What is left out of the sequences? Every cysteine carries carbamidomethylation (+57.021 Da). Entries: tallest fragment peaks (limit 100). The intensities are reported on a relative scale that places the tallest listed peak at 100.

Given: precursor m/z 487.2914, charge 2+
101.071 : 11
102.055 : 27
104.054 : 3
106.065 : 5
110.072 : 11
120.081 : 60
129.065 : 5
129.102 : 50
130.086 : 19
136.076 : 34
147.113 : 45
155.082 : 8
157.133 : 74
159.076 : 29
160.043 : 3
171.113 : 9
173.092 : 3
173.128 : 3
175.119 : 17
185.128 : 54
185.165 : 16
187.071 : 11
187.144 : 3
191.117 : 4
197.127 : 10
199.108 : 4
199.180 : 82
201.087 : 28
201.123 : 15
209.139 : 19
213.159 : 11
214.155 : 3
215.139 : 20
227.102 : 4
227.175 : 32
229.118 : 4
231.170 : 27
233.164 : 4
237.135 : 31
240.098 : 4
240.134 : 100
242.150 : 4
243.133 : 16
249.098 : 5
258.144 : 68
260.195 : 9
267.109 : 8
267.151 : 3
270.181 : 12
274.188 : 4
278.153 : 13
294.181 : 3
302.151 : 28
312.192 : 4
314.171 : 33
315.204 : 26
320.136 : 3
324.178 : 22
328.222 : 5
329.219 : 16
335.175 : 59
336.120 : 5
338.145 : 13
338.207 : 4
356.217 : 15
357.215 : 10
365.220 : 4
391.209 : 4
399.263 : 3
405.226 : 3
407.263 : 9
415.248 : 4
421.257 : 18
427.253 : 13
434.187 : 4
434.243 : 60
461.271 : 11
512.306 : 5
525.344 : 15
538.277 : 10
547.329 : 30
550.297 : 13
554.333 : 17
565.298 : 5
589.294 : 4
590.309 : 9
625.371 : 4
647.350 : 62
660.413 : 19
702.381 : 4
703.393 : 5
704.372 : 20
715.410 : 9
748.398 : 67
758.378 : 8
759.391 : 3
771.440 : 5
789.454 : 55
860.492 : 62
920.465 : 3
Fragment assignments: 147.113: y1 +K, 278.153: y2 +M, 335.175: y3 +G, 434.243: y4 +V, 547.329: y5 +I, 660.413: y6 +I, 789.454: y7 +E, 860.492: y8 +A, 185.128: b2 +IA, 314.171: b3 +E, 427.253: b4 +I, 129.102: y1-H2O, 130.086: y1-NH3, 771.440: y7-H2O, 157.133: a2, 399.263: a4, 270.181: internal IVG, 338.207: internal EII-H2O, 356.217: internal EII, 102.055: immonium E, 104.054: immonium M
Proposed peptide: IAEIIVGMK - 0.99
Modified residues: none
Matched intensity: 35%
Backbone bonds with an ion: 8 of 8
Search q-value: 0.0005
Residues the ladder does not order: none

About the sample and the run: The peptides come from proteins digested with trypsin. Note that the instrument was Q Exactive.